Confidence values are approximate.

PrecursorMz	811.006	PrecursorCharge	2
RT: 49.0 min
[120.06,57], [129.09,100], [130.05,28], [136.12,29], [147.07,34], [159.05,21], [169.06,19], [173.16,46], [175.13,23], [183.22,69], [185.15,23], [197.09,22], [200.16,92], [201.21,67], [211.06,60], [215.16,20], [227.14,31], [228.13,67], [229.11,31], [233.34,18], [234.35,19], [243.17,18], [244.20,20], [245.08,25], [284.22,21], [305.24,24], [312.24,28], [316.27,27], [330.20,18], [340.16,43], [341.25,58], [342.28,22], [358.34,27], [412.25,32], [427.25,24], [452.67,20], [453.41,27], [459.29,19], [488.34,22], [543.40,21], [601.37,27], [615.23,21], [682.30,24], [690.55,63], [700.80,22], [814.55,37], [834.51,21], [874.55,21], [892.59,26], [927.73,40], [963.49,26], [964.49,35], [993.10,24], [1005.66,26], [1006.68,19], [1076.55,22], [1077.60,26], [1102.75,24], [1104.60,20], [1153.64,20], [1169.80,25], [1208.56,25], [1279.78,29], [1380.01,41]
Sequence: KIPLEILNVLNNIK
Certainty: 99%
Molecular formula: C75H133N19O20 | Theoretical neutral mass: 1619.9974 Da | Share of listed intensity explained: 20% | Bonds covered: 7 of 13 | Source protein: Lon protease (lon, P57549) | Measured neutral mass: 1619.997 Da | Order not fixed by the main ion series: K1-I2, P3-L4, E5-I6, N8-V9, N11-I13
Fragment assignments:
129.09 → y1-H2O+
147.07 → y1+
243.17 → y2-NH3+
488.34 → y4+
601.37 → y5+
690.55 → y12++
814.55 → y7+
927.73 → y8+
1169.80 → y10+
1380.01 → y12+

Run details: Sample: Buchnera aphidicola str. APS (Acyrthosiphon pisum). Recorded for this sample: strain: APS (symbiont of Acyrthosiphon pisum); material: Buchnera cells isolated from pea aphids; host: Acyrthosiphon pisum line LSR1, 4th instar. For digestion, trypsin was used. Spectrometer: Orbitrap Fusion. Fragments were measured at unit resolution, so match them within 0.5 m/z.